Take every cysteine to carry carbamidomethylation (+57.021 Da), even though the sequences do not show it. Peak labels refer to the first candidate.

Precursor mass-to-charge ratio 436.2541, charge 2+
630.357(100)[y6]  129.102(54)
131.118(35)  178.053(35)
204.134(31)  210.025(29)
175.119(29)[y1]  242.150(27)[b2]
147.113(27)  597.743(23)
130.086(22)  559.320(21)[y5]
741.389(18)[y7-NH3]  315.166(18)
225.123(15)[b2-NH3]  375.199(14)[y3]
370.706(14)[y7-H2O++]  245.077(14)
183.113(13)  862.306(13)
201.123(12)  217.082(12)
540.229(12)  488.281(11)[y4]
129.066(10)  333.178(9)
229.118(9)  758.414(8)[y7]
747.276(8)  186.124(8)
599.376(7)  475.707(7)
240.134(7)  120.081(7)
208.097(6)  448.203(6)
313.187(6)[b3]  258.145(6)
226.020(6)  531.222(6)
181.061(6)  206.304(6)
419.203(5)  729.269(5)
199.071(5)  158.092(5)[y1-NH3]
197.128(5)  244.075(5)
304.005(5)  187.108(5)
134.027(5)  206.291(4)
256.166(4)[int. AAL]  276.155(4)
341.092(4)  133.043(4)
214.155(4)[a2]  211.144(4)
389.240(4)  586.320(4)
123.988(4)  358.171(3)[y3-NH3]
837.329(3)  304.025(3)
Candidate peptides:
  LQAALAER, likely
  LQAAGNAVK, long shot
More than one sequence is compatible with the scan.

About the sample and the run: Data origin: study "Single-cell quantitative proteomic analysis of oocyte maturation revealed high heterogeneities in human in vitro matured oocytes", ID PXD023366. Taxonomy: Homo sapiens. Recorded for this sample: material: oocyte (single cell); time: germinal vesicle stage; treatment: none (immature). Peptides were generated by digestion with trypsin. Fragment spectra were generated by HCD and measured on Q Exactive HF.